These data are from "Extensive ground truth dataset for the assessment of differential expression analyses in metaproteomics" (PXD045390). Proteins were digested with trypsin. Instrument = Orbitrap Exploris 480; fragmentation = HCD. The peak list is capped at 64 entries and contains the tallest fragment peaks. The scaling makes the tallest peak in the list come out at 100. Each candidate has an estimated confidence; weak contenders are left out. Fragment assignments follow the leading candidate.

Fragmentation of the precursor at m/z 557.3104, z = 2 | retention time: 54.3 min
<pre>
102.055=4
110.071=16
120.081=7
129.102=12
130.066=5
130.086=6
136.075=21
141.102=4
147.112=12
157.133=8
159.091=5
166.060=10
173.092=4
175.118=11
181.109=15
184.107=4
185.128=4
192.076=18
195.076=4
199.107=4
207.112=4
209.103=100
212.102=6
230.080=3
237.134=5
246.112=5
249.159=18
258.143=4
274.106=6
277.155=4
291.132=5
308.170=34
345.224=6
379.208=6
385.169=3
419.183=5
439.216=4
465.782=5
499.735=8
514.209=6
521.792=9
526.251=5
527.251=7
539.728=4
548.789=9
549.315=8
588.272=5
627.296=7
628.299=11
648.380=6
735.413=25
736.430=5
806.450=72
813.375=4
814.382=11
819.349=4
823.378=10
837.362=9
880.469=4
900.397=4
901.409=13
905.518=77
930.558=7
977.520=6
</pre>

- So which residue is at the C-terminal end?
  Arginine (R)

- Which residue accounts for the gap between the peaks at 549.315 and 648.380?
  The residue matching the gap of 99.065 is valine (V), residue mass 99.068.

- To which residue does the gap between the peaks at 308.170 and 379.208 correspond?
  A gap of 71.038 fits alanine (A), residue mass 71.037.

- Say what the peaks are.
  175.118 y1 +R; 549.315 y4 +FLN; 648.380 y5 +V; 735.413 y6 +S; 806.450 y7 +A; 905.518 y8 +V; 521.792 y9 2+ +H; 209.103 b2 +AH; 308.170 b3 +V; 379.208 b4 +A; 181.109 a2; 237.134 internal-HV; 258.143 internal-VAS; 110.071 imm H; 120.081 imm F

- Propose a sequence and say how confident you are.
  AHVASVFLNR (99%)
Likely interfering peptide: NPSWTSYEK (2+, m/z 556.25): 147.112 y1; 212.102 b2; 439.216 y3; 526.251 y4; 627.296 y5; 813.375 y6